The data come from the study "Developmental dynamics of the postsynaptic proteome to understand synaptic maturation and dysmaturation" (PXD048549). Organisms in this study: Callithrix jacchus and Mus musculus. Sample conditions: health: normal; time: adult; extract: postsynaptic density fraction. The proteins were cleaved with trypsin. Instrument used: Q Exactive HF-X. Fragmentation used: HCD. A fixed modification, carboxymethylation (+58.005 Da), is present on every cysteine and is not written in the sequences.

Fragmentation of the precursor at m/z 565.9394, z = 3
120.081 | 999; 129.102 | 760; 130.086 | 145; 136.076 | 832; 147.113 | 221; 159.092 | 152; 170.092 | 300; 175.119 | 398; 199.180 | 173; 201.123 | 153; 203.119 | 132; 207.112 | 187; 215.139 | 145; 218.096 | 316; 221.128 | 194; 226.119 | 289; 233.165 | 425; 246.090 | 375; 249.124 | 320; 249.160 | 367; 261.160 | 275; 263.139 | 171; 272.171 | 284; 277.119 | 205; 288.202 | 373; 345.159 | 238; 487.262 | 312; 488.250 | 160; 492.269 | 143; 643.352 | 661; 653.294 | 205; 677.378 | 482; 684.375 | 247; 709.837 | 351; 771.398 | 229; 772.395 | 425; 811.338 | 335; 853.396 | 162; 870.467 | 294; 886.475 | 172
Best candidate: VCHLGDQLEGVNTPR
Match probability: 90%
Bond coverage: 6 of 14 | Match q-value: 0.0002 | Precursor neutral mass: 1694.796 Da | Order not shown by the fragments: V1-Q7, G10-V11, N12-T13
Fragment assignments: 175.119 y1; 272.171 y2; 487.262 y4; 643.352 y6; 772.395 y7; 811.338 b7; 653.294 b12-18^2